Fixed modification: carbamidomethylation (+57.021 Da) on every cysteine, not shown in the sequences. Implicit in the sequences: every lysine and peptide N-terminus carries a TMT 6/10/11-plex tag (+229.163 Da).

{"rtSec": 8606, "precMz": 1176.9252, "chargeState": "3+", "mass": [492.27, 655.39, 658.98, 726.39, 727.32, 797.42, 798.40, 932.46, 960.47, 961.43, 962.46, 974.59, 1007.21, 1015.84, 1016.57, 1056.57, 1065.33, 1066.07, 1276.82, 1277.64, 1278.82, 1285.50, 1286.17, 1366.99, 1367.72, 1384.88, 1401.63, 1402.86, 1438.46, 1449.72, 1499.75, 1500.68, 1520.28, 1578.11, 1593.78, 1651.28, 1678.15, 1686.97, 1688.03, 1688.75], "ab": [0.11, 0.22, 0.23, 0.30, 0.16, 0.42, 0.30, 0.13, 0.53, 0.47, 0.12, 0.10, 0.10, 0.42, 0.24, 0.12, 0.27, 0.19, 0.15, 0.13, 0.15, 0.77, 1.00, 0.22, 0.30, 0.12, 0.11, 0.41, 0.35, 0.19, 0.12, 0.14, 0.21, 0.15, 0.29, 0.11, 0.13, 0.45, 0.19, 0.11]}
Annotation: b2+ 492.27, b3+ 655.39, y9++ 658.98, b4+ 726.39, b4+ M+1 727.32, b5+ 797.42, a6+ 932.46, b6+ 960.47, y6+ 974.59, y16++ 1015.84, y17++ 1065.33, y21++ 1285.50, y22++ 1366.99, b11+ 1499.75, b11+ M+1 1500.68
Plausible peptides:
* DFYAAYPLTEVPNGSNEDRGEVLEQEK [highly likely]
Modifications: only the fixed ones
Chemical formula: C150[13C]8H240N36[15N]2O53
Calculated mass: 3527.7462 Da
Explained intensity: 40%
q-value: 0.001
From protein: Polycomb group RING finger protein 2 (PCGF2, P35227)
Residues: 96-122
Organism: Homo sapiens
Observed mass: 3527.754 Da
Residues whose order the peaks leave open: D1-F2, P7-E10, P12-D18, R19-E21, V22-K27

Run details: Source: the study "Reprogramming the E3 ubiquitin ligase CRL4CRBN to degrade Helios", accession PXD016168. Sample origin: Homo sapiens. The sample: run type: fraction series; strain: Jurkat; material: cells; health: T-cell acute lymphoblastic leukemia cell line; time: 4 hours; tmt channels: vehicle (DMSO) x3, ALV1 1 µM, ALV2 1 µM; fraction: 5. The protease here was trypsin. Which instrument and fragmentation? Orbitrap Fusion Lumos and CID. Fragments were measured at unit resolution, so match them within 0.5 m/z.